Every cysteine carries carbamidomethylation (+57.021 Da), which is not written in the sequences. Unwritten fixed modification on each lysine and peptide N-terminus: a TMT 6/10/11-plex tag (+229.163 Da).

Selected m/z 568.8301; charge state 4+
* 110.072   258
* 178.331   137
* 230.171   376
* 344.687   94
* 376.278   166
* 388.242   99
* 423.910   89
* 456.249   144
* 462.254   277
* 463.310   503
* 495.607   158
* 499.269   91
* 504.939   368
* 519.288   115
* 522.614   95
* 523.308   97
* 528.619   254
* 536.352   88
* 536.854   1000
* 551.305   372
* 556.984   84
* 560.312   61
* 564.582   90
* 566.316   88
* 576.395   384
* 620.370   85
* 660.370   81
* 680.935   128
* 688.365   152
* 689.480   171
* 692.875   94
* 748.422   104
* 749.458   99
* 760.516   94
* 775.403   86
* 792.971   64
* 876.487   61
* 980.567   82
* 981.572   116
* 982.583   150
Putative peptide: SAYHSHKDQALLSK (prob. 99%)
Mass error: -1.4 ppm | Cleavages seen: 12 of 13 | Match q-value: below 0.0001 | Source protein: E3 ubiquitin-protein ligase UBR4 (UBR4, Q5T4S7) | Location: 2537-2550 | Order not shown by the fragments: S1-A2
Fragment assignments: H immonium 110.07, tag ion 230.17, b(4)++ 344.69, y(1)+ 376.28, b(2)+ 388.24, b(7)+++ 423.91, b(8)+++ 462.25, y(2)+ 463.31, b(9)+++ 504.94, a(3)+ 523.31, b(10)+++ 528.62, b(3)+ 551.31, prec-NH3++++ 564.58, b(11)+++ 566.32, y(3)+ 576.40, a(4)+ 660.37, y(8)++ 680.94, b(4)+ 688.37, y(4)+ 689.48, b(8)++ 692.88, y(5)+ 760.52, b(5)+ 775.40

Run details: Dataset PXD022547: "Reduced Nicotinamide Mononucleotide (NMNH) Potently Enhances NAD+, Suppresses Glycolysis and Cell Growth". The sample was obtained from Homo sapiens. Experimental condition: material: cultured cells. Proteins were subjected to digestion with trypsin. Fragmentation by HCD; spectra measured on Orbitrap Fusion Lumos.